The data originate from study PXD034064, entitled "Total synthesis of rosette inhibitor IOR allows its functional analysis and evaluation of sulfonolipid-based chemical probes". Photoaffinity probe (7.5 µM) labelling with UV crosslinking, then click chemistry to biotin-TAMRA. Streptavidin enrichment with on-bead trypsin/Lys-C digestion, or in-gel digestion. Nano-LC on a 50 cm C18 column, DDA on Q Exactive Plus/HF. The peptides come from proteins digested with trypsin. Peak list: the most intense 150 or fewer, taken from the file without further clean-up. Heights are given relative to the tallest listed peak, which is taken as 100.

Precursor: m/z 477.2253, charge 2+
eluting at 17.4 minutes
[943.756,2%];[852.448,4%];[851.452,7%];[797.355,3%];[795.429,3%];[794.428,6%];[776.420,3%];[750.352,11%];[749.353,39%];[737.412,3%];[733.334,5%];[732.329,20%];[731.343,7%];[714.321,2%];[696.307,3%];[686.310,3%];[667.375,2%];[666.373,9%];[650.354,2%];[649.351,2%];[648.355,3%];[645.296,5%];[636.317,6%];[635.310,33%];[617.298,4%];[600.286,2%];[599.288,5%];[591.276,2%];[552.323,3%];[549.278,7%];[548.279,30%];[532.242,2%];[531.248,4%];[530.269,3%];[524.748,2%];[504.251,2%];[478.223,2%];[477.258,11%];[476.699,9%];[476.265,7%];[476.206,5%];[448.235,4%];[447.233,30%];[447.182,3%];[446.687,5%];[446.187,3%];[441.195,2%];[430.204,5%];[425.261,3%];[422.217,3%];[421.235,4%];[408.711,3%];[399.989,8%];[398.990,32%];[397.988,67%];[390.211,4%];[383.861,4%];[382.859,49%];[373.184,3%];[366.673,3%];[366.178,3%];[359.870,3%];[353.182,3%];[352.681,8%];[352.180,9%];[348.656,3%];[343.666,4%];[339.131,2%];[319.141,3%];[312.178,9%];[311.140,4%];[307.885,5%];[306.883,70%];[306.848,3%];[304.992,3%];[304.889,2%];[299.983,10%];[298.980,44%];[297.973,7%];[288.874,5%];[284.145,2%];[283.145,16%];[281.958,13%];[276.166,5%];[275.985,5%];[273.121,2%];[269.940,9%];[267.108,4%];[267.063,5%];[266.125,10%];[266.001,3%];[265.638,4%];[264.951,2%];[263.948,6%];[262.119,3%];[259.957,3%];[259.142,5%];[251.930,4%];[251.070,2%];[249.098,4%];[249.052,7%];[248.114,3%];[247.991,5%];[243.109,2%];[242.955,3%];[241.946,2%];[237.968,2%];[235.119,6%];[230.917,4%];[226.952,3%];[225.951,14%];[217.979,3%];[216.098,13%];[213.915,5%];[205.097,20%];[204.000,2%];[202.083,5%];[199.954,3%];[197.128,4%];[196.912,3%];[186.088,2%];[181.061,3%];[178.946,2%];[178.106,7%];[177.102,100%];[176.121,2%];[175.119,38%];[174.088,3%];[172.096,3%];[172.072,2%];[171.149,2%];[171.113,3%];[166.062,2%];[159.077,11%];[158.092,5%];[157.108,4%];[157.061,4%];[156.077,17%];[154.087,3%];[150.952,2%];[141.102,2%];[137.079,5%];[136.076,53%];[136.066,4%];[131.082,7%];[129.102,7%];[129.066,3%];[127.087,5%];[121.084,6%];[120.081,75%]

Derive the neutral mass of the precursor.
Mass (neutral) 952.436 Da, computed as (m/z − 1.00728) × 2.

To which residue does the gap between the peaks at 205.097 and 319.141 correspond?
Gap 114.044: asparagine (N), residue mass 114.043.

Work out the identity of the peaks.
y1 +R 175.119
y2 +T 276.166
y3 +N 390.211
y4 +G 447.233
y5 +T 548.279
y6 +S 635.310
y7 +N 749.353
b2 +GF 205.097
b3 +N 319.141
y1-18 157.108
y1-17 158.092
y2-17 259.142
y3-17 373.184
y4-17 430.204
y5-18 530.269
y5-17 531.248
y5-18^2 265.638
y6-18 617.298
y7-18 731.343
y7-17 732.329
y7-18^2 366.178
a2 177.102
int TG-28 131.082
int TG 159.077
int GN 172.072
int NS-28 174.088
int NS 202.083
int NT 216.098
int FN 262.119
int TGN 273.121
imm(F) 120.081
imm(F) M+1 121.084
y1 M+1 176.121
a2 M+1 178.106
y4 M+1 448.235
y5 M+1 549.278
y6 M+1 636.317
y7-17 M+1 733.334
y7 M+1 750.352

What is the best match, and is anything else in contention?
GFNSTGNTR
Certainty: near certain

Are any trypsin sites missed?
None present.

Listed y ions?
y1, y2, y3, y4, y5, y6 and y7.